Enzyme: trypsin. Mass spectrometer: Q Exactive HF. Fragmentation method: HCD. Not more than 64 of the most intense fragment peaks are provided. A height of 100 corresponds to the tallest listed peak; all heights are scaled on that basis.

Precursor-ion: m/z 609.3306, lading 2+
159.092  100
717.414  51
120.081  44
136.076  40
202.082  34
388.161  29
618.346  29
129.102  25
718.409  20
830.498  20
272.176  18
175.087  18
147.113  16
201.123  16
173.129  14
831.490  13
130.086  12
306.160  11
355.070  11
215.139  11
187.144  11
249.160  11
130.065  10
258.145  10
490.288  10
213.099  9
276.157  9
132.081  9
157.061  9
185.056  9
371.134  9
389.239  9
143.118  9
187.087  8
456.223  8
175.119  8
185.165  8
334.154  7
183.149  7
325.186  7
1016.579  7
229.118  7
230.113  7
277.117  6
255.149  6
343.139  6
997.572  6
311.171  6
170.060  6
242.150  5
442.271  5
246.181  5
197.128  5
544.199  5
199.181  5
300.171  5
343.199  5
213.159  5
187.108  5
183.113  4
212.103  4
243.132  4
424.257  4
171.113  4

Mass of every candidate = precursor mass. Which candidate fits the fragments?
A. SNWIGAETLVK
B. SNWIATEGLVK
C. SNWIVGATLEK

The peptide is SNWIVGATLEK (C). Tally of matched b and y ions: 7 for A, 7 for B and 10 for C.

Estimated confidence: 0.99
Peak annotations: 129.102 -> y1-H2O, 130.086 -> y1-NH3, 147.113 -> y1, 159.092 -> imm W, 185.056 -> b2-NH3, 185.165 -> int(IV-CO), 187.144 -> int(TL-CO), 197.128 -> int(TL-H2O), 202.082 -> b2, 212.103 -> int(GAT-H2O), 213.159 -> int(IV), 215.139 -> int(TL), 230.113 -> int(GAT), 243.132 -> int(LE), 258.145 -> y2-H2O, 272.176 -> int(WI-CO), 276.157 -> y2, 300.171 -> int(WI), 343.199 -> int(GATL), 371.134 -> b3-NH3, 388.161 -> b3, 389.239 -> y3, 490.288 -> y4, 618.346 -> y6, 717.414 -> y7, 830.498 -> y8, 1016.579 -> y9